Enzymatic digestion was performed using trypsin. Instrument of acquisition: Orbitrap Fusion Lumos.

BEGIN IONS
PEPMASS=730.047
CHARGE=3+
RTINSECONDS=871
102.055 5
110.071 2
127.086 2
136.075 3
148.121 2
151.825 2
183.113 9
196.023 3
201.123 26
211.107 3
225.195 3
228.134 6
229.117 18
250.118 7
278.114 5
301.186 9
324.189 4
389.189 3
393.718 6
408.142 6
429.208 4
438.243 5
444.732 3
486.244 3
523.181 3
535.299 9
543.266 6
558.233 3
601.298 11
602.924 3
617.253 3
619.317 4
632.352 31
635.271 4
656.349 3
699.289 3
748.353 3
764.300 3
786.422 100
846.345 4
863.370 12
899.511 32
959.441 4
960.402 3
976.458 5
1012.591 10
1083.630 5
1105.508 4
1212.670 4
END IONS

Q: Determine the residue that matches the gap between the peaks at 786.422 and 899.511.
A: The difference is 113.089, which corresponds to leucine or isoleucine (L/I), residue mass 113.084.

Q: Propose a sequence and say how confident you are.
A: EVINYEDIEALIGPPPHGPK (0.99)

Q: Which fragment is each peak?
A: 301.186: y3; 438.243: y4; 535.299: y5; 632.352: y6; 786.422: y8; 393.718: y8^2+; 899.511: y9; 1012.591: y10; 1083.630: y11; 1212.670: y12; 229.117: b2; 619.317: b5; 748.353: b6; 863.370: b7; 976.458: b8; 1105.508: b9; 211.107: b2-18; 324.189: b3-18; 601.298: b5-18; 846.345: b7-17; 959.441: b8-17; 102.055: a1; 201.123: a2; 228.134: int. IN; 250.118: int. NY-28; 278.114: int. NY; 408.142: int. YED; 486.244: int. PPPHG; 110.071: H immonium; 136.075: Y immonium

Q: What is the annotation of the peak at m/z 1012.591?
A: That's y10 at m/z 1012.591, in other words the last 10 residues (LIGPPPHGPK), charge 1+.

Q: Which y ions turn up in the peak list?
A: y3, y4, y5, y6, y8, y9, y10, y11 and y12.

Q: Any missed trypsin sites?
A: None were missed.

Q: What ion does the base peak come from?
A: Peak at m/z 786.422, assigned y8: the last 8 residues (GPPPHGPK), charge 1+.